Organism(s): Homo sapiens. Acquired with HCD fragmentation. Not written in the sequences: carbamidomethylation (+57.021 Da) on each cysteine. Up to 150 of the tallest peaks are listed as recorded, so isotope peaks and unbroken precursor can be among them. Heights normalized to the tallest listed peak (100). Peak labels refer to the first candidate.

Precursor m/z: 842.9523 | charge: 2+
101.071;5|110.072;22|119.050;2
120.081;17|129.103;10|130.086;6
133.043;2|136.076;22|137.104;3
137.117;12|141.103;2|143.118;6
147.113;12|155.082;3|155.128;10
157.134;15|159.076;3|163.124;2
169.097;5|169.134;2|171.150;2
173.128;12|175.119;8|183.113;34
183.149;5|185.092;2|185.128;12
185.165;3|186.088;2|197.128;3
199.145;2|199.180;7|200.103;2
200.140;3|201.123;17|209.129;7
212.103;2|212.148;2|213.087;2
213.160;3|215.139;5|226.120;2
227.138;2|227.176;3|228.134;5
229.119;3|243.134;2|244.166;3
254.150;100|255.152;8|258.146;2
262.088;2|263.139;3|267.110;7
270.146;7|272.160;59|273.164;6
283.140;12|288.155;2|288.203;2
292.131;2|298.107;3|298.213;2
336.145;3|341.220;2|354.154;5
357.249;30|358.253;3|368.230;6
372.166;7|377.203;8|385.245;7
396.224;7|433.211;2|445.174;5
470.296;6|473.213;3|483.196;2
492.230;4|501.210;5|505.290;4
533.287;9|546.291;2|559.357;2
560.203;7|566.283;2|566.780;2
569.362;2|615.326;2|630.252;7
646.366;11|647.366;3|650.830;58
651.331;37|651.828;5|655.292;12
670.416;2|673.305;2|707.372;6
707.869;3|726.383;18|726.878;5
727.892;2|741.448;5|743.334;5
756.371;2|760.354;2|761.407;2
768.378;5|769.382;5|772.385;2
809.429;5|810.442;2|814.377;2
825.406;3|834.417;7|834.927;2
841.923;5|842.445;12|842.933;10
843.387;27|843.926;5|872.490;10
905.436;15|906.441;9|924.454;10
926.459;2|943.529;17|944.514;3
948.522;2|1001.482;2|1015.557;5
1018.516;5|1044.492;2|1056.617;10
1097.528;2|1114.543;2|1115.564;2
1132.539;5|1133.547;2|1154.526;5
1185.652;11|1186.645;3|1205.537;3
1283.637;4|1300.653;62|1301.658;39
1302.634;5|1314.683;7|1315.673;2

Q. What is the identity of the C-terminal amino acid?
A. Lysine, written K.

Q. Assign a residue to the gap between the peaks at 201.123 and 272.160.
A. The gap amounts to 71.037; the matching residue is alanine (A) at residue mass 71.037.

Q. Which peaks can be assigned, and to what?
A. b3-H2O (254.150); y11 (1300.653); b3 (272.160); y11^2 (650.830); y11 isotope (1301.658); y11^2 isotope (651.331); b2-H2O (183.113); a4 (357.249); imm. H (110.072); imm. Y (136.076); b2 (201.123); int(AI-CO) (157.134); y7 (905.436); y5 (655.292); a2 (173.128); int(AI) (185.128); y1 (147.113); int(PAN) (283.140); int(PANIHI) (646.366); y1-H2O (129.103); y7 isotope (906.441); int(PANIH) (533.287); y3 (377.203); b3-H2O isotope (255.152); int(IPAN) (396.224); b4 (385.245); y1-NH3 (130.086); y12^2 (707.372); b3 isotope (273.164); y6 (768.378); y11^2 2nd isotope (651.828); int(NI) (228.134); y8 (1018.516); int(PA) (169.097); y6 isotope (769.382); y4 (492.230); y11-NH3 (1283.637); a3 (244.166); int(NI-CO) (200.140); int(PANIHI) isotope (647.366); y12^2 isotope (707.869); int(SA) (159.076); a4 isotope (358.253); int(PA-CO) (141.103); y2-H2O (258.146); y9^2 (566.780); int(AN) (186.088); y9-H2O (1114.543)

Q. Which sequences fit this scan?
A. ISAIPANIHIYDTEK (confident)

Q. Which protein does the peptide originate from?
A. Glycylpeptide N-tetradecanoyltransferase 1 (NMT1, P30419), residues 226 to 240.

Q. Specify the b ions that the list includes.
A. b2, b3 and b4.